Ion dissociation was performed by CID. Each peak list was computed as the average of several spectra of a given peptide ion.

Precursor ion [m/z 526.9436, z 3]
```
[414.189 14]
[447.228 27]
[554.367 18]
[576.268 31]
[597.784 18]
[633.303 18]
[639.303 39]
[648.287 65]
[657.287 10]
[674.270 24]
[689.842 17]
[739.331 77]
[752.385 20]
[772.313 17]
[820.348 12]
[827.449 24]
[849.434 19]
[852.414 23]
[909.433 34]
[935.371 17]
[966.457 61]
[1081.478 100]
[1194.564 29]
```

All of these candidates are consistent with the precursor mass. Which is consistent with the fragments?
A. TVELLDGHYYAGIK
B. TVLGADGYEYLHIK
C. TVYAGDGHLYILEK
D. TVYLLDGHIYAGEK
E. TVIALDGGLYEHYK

TVIALDGGLYEHYK (E). Compare the matched b and y ions: 1 for A, 2 for B, 1 for C, 1 for D and 11 for E.

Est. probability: 99%
Fragment matches: {"447.23": "y3", "576.27": "y4", "597.78": "y10(2+)", "633.30": "y11(2+)", "689.84": "y12(2+)", "739.33": "y5", "852.41": "y6", "909.43": "y7", "966.46": "y8", "1081.48": "y9", "1194.56": "y10"}